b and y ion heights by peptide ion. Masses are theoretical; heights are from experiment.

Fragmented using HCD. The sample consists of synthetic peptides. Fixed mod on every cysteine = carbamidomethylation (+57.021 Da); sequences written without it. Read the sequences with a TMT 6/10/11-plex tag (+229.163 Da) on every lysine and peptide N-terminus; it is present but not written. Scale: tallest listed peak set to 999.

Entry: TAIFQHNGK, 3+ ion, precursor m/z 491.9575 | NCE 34
331.218	40	b1
342.703	430	y4(2+)
376.276	80	y1
402.255	230	b2
406.732	20	y5(2+)
433.297	709	y2
464.266	170	b6(2+)
480.267	80	y6(2+)
515.339	739	b3
521.288	170	b7(2+)
547.340	999	y3
549.798	20	b8(2+)
662.407	539	b4
684.399	290	y4
790.466	689	b5
812.458	20	y5

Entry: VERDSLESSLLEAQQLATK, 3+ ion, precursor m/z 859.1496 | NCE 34
329.239	15	b1
365.208	118	b4(2+)
376.276	353	y1
395.255	15	y5(2+)
408.724	15	b5(2+)
458.281	29	b2
465.266	15	b6(2+)
477.323	602	y2
529.788	118	b7(2+)
548.361	999	y3
573.304	44	b8(2+)
616.820	235	b9(2+)
661.445	632	y4
673.362	455	b10(2+)
729.409	73	b4
729.904	441	b11(2+)
789.503	309	y5
794.425	793	b12(2+)
816.441	29	b5
829.944	426	b13(2+)
893.973	338	b14(2+)
917.562	147	y6
929.525	15	b6
958.002	353	b15(2+)
988.599	147	y7
1014.544	132	b16(2+)
1050.063	44	b17(2+)
1058.568	29	b7
1059.584	15	y17(2+)
1117.641	88	y8
1230.725	29	y9
1232.632	29	b9
1345.716	44	b10
1458.800	29	b11
1587.843	44	b12
1658.880	29	b13

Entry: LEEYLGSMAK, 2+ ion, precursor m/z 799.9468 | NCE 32
343.254	599	b1
376.276	629	y1
447.313	440	y2
472.297	649	b2
578.353	240	y3
601.339	889	b3
665.385	280	y4
722.407	999	y5
764.403	799	b4
835.491	529	y6
877.487	529	b5
934.508	230	b6
998.554	410	y7
1021.540	280	b7
1127.597	270	y8
1152.581	160	b8
1223.618	200	b9
1256.639	330	y9

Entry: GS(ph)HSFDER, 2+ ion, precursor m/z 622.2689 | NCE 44
175.119	509	y1
287.192	130	b1
304.162	999	y2
419.188	30	y3
653.289	50	y5
790.348	30	y6

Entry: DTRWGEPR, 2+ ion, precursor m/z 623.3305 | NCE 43
175.119	290	y1
272.172	999	y2
345.197	120	b1
401.214	10	y3
446.245	20	b2
451.236	270	y7(2+)
458.236	50	y4
487.748	50	b6(2+)
536.275	20	b7(2+)
644.315	90	y5
845.447	30	b5
901.464	20	y7
974.489	90	b6

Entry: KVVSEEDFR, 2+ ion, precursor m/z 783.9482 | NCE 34
175.119	110	y1
322.187	999	y2
437.214	40	y3
501.323	10	b5(2+)
565.845	20	b6(2+)
566.257	40	y4
587.428	80	b1
623.358	110	b7(2+)
686.497	50	b2
696.892	40	b8(2+)
782.332	20	y6
785.565	50	b3
872.597	20	b4
881.400	20	y7
980.468	30	y8
1001.640	40	b5
1130.682	20	b6
1245.709	330	b7

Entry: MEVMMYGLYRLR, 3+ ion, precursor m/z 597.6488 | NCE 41
175.119	270	y1
288.203	80	y2
361.211	130	b1
389.240	50	y6(2+)
444.304	20	y3
470.772	70	y7(2+)
490.253	829	b2
536.292	60	y8(2+)
589.322	999	b3
601.812	30	y9(2+)
607.367	40	y4
651.346	70	y10(2+)
715.868	90	y11(2+)
720.362	809	b4
752.372	80	b10(2+)
777.473	160	y6
808.914	50	b11(2+)
851.403	320	b5
940.536	130	y7
1014.466	60	b6
1202.617	80	y9

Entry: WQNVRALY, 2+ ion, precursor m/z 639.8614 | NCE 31
182.081	240	y1
295.165	180	y2
416.250	430	b1
457.264	999	b5(2+)
492.782	350	b6(2+)
522.303	130	y4
544.308	280	b2
549.325	809	b7(2+)
621.372	140	y5
658.351	719	b3
735.415	230	y6
757.419	430	b4
863.473	759	y7

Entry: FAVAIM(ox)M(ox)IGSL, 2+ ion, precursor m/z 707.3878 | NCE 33
132.102	54	y1
219.134	125	y2
276.155	36	y3
377.239	54	b1
389.239	54	y4
448.276	125	b2
536.275	36	y5
547.344	339	b3
618.381	874	b4
683.310	18	y6
731.465	999	b5
878.501	517	b6
1025.536	268	b7
1138.620	36	b8